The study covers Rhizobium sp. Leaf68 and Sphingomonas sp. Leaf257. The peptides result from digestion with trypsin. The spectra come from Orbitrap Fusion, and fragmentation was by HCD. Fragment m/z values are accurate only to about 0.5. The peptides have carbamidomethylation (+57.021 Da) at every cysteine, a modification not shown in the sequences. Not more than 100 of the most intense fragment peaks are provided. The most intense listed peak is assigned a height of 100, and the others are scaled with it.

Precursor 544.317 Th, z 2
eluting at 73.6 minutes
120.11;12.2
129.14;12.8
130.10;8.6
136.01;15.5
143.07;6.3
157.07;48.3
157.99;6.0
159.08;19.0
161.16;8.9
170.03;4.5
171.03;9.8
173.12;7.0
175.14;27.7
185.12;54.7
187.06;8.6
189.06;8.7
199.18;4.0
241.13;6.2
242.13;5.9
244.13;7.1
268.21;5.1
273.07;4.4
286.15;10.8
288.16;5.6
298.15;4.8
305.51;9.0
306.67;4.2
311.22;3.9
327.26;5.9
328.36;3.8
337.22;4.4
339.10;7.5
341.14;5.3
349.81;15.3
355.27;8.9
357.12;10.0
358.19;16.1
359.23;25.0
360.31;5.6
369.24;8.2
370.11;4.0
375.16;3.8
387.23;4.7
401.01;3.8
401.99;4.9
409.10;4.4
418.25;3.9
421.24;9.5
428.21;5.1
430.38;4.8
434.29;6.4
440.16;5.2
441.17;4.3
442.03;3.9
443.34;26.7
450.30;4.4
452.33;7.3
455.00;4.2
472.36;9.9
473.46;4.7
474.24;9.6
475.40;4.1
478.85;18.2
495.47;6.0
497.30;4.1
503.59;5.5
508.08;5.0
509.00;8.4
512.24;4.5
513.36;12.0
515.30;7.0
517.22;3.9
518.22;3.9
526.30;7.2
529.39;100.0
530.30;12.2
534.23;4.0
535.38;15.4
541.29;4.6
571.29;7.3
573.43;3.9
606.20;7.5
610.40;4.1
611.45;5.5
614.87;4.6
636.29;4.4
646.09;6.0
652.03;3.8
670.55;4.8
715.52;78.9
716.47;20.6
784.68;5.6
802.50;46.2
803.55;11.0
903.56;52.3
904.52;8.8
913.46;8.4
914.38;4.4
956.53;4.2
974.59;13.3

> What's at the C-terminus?
The residue is arginine (R).

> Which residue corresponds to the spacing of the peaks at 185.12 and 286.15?
The gap equals 101.03 and corresponds to threonine (T), which has a residue mass of 101.05.

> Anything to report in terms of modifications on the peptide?
The answer is no.

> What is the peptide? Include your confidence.
1. LATSWGLAIR (confidence 99%)

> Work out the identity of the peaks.
y1 175.14 | y2 288.16 | y3 359.23 | y4 472.36 | y5 529.39 | y6 715.52 | y6^2 358.19 | y7 802.50 | y8 903.56 | y9 974.59 | b2 185.12 | b3 286.15 | b9 913.46 | y9-H2O 956.53 | b3-H2O 268.21 | b4-H2O 355.27 | b5-H2O 541.29 | a2 157.07 | precursor-H2O^2 535.38 | Imm-W 159.08 | y3 isotope 360.31 | y5 isotope 530.30 | y6 isotope 716.47 | y7 isotope 803.55 | y8 isotope 904.52 | b9 isotope 914.38

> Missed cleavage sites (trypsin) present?
None were missed.

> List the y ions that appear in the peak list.
y1, y2, y3, y4, y5, y6, y7, y8 and y9.